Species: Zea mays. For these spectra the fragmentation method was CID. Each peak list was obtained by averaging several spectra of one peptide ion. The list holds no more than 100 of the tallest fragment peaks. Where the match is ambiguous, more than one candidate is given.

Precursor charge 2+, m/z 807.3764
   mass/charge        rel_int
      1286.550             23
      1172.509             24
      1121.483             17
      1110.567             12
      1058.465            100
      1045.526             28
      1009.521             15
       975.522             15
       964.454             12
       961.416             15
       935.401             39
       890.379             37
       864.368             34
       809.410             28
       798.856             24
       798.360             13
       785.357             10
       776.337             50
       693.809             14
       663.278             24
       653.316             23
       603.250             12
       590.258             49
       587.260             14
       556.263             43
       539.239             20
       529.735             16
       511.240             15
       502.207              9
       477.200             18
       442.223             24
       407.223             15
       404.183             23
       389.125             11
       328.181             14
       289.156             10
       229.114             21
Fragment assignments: y2 +NR 289.16, y3 +D 404.18, y4 +W 590.26, y5 +W 776.34, y6 +N 890.38, y7 +A 961.42, y8 +P 1058.47, y8²⁺ 529.74, y9 +N 1172.51, y10 +N 1286.55, b2 +DL 229.11, b3 +V 328.18, b4 +N 442.22, b5 +N 556.26, b6 +P 653.32, b5-NH3 539.24, p-H2O²⁺ 798.36, p-NH3²⁺ 798.86
Potential peptides:
1) DLVNNPANWWDNR [confident]
Modifications: none
Calculated mass: 1612.7383 Da
Explained intensity: 61%
Backbone bonds with an ion: 10 of 12